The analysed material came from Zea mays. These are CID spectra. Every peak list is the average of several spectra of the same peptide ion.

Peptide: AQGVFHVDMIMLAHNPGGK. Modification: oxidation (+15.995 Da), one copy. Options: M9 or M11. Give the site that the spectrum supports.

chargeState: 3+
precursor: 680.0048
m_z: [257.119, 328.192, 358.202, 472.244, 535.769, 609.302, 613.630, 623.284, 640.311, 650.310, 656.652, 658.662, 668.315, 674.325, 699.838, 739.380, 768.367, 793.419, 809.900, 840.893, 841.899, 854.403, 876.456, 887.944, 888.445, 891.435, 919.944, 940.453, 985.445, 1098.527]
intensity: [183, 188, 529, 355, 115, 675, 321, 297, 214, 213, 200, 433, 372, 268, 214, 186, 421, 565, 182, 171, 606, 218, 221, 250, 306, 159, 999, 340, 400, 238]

Ion(s) y9 at 940.453, b9 at 985.445 and b10 at 1098.527: match for M11, no match for M9. Modification site M11, peptide AQGVFHVDMIM[Oxidation]LAHNPGGK.

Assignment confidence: 0.99
What each peak is:
  358.202 y4
  472.244 y5
  609.302 y6
  793.419 y8
  940.453 y9
  650.310 y12^2+
  699.838 y13^2+
  768.367 y14^2+
  841.899 y15^2+
  891.435 y16^2+
  919.944 y17^2+
  613.630 y17^3+
  257.119 b3
  640.311 b6
  739.380 b7
  854.403 b8
  985.445 b9
  1098.527 b10
  623.284 b11^2+
  840.893 b15^2+
  876.456 y9-CH4SO
  809.900 y15-CH4SO^2+
  887.944 y17-CH4SO^2+
  658.662 p-CH4SO^3+
  674.325 p-NH3^3+
  888.445 y17-CH4SO^2+ 13C